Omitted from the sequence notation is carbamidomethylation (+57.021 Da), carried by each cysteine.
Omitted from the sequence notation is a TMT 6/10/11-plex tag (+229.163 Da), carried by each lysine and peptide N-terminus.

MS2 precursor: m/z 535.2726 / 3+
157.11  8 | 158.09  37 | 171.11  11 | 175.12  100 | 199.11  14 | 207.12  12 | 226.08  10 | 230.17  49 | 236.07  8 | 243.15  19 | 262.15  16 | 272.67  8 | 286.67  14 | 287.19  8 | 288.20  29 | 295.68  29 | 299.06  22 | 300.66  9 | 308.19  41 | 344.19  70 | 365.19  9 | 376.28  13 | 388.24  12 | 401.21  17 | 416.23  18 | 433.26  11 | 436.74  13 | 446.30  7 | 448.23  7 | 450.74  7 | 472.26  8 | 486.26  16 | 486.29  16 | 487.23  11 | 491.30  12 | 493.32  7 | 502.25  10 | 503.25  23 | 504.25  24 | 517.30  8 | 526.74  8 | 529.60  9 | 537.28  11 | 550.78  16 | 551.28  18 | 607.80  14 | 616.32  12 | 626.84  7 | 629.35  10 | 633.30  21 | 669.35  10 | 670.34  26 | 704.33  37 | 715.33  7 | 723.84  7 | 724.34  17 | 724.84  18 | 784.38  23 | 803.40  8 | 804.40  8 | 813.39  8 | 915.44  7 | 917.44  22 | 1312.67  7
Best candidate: GERN[+0.9840]NVAENQSR [0.99]
PTMs: deamidation on N4; Molecular formula: C60[13C]4H107N22[15N]O25; Calculated mass: 1602.7913 Da; Explained intensity: 58%; Cleavages seen: 11 of 11; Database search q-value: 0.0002; From protein: Peptidyl-prolyl cis-trans isomerase FKBP4 (Fkbp4, P30416); Protein positions: 442-453; Order taken from the database: none
What each peak is: y1 = 175.12 | y2 = 262.15 | y4 = 504.25 | y5 = 633.30 | y6 = 704.33 | y7 = 803.40 | y8 = 917.44 | b1 = 287.19 | b2 = 416.23 | b3^2+ = 286.67 | b4^2+ = 344.19 | b5^2+ = 401.21 | b6^2+ = 450.74 | b7^2+ = 486.26 | b8^2+ = 550.78 | b9^2+ = 607.80 | y1-H2O = 157.11 | y1-NH3 = 158.09 | y4-NH3 = 487.23 | b4-H2O = 669.35 | b4-NH3 = 670.34 | b5-NH3 = 784.38 | a2 = 388.24 | precursor-NH3^3+ = 529.60 | int VA = 171.11 | cleaved tag = 230.17 | b8^2+ isotope = 551.28 | y7 isotope = 804.40

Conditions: In terms of species, the sample is from Mus musculus. Sample conditions: material: spinal cord, Triton X-100 insoluble fraction; extract: 0.5% Triton X-100 insoluble fraction. Cleavage enzyme: trypsin. Acquired on Orbitrap Fusion Lumos.